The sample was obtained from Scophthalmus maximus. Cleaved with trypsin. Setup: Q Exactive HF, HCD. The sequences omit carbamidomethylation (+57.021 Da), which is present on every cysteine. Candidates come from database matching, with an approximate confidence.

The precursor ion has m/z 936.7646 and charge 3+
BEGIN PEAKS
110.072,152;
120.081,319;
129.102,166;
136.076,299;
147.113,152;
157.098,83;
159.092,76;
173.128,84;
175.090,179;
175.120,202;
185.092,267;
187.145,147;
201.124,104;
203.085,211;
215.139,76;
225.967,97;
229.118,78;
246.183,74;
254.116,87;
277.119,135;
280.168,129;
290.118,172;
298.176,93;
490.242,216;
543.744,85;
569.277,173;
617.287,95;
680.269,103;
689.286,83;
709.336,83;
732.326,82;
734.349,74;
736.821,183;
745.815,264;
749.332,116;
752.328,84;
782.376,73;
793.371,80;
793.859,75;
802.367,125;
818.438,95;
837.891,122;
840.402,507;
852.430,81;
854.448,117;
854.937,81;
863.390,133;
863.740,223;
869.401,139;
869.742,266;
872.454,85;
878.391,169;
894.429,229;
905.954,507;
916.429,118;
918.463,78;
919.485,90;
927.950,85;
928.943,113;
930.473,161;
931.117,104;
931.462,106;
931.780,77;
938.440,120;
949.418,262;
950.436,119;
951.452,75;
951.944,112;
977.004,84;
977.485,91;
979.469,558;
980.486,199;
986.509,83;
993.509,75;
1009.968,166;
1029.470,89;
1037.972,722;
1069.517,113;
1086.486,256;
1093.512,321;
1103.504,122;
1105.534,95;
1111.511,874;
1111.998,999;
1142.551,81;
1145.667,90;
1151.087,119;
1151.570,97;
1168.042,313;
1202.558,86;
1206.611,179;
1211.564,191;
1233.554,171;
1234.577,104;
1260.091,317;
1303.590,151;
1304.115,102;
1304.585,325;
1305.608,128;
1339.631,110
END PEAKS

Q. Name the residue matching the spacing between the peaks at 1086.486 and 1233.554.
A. The match is phenylalanine (F): gap 147.068, residue mass 147.068.

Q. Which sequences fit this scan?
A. MASPSLFGDDIQELAFHAEMQSNNR
Probability correct: 99%
Competing matches: none close

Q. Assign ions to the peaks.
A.
mz,ion
110.07,Imm-H
120.08,Imm-F
175.09,a2
175.12,y1
203.09,b2
280.17,PSL-H2O internal
290.12,b3
298.18,PSL internal
490.24,y4
543.74,y9²⁺
569.28,b6-H2O
617.29,y10²⁺
709.34,y12²⁺
734.35,b7
749.33,y6
837.89,y14²⁺
840.40,y22³⁺
869.40,y23³⁺
869.74,y23³⁺ isotope
878.39,y7
894.43,y15²⁺
949.42,y8
951.94,y16²⁺
1029.47,y18-NH3²⁺
1037.97,y18²⁺
1086.49,y9
1111.51,y19²⁺
1168.04,y20²⁺
1202.56,y21-H2O²⁺
1211.56,y21²⁺
1233.55,y10
1260.09,y22²⁺
1303.59,y23²⁺
1304.59,y11